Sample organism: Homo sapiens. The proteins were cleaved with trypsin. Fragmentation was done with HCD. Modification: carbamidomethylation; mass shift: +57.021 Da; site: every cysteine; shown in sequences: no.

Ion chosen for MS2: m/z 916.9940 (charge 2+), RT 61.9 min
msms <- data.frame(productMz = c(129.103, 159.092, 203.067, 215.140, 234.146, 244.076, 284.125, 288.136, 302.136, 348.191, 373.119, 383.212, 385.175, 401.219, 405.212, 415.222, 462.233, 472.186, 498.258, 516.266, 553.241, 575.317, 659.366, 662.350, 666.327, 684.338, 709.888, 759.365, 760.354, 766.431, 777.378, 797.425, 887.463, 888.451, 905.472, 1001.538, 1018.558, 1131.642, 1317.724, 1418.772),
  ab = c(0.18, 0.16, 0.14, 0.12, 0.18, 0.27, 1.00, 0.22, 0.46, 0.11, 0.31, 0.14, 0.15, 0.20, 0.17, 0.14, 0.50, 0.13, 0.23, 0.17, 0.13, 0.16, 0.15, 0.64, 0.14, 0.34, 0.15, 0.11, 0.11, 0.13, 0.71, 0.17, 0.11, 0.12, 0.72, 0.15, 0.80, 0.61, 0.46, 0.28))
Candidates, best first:
* DSVLTWLLKDSLGGNSK 0.99
Mods: none; Chemical formula: C81H133N21O27; Calculated mass: 1831.9680 Da; Mass error: +3.0 ppm; Matched intensity: 90%; Cleavages seen: 14 of 16; Observed mass: 1831.973 Da
Labelled peaks: y1-18 at 129.103 | immonium W at 159.092 | b2 at 203.067 | internal-LT at 215.140 | y2 at 234.146 | b3-18 at 284.125 | internal-TW at 288.136 | b3 at 302.136 | y3 at 348.191 | internal-LTW-18 at 383.212 | internal-LTW at 401.219 | y4 at 405.212 | b4 at 415.222 | y5 at 462.233 | b5-18 at 498.258 | b5 at 516.266 | y6 at 575.317 | y12^2 at 659.366 | y7 at 662.350 | b6-18 at 684.338 | y13^2 at 709.888 | y8-18 at 759.365 | y8-17 at 760.354 | y14^2 at 766.431 | y8 at 777.378 | b7-18 at 797.425 | y9-18 at 887.463 | y9-17 at 888.451 | y9 at 905.472 | y10-17 at 1001.538 | y10 at 1018.558 | y11 at 1131.642 | y12 at 1317.724 | y13 at 1418.772